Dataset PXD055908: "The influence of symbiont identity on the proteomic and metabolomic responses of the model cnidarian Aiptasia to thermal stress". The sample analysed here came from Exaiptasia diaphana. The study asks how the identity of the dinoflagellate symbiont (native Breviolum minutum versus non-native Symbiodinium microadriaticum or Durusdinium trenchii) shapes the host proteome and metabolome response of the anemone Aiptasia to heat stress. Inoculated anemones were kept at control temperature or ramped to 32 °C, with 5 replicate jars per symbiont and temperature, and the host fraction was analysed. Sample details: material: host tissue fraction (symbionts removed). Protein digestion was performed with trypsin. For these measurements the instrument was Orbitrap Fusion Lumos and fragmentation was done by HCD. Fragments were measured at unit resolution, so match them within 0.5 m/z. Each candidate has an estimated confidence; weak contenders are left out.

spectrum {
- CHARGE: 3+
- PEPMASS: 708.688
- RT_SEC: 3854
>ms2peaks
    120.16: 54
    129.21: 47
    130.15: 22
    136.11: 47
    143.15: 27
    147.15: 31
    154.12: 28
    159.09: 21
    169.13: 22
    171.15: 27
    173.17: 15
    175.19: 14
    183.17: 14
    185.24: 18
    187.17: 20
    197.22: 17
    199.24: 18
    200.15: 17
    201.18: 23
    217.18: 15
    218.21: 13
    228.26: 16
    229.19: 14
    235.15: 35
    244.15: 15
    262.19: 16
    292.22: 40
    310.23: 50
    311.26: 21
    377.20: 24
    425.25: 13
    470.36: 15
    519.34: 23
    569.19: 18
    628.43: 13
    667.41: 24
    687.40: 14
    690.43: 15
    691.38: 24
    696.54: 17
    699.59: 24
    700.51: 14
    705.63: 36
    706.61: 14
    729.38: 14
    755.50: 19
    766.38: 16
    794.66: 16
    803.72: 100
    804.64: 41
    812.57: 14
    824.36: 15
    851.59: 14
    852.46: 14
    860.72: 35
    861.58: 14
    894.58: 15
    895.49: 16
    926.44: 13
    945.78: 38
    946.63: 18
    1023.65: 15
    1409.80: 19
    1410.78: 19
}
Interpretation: SM(ox)GLNPVGTDIEKVLEDYK
Match confidence: 99%
Alternative assignments: -
Monoisotopic mass: 2123.0456 Da | Share of listed intensity explained: 48% | Bonds covered: 12 of 18 | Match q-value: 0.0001 | Protein's organism: Exaiptasia diaphana | Residues whose order the peaks leave open: S1-M2, G3-L4, P6-V7, G8-D10, L15-E16
Peak identities:
  129.21 y1-18
  136.11 Y immonium
  147.15 y1
  217.18 b2-18
  235.15 b2
  292.22 b3 or y2-18
  310.23 y2
  425.25 y3
  519.34 b5
  569.19 y9^2
  667.41 y5
  687.40 a7
  696.54 y12-18^2
  705.63 y12^2
  729.38 b14^2
  766.38 y6
  794.66 y14-18^2
  803.72 y14^2
  851.59 y15-18^2
  860.72 y15^2
  894.58 y7
  945.78 y17^2
  1023.65 y8
  1409.80 y12
  1410.78 y12 M+1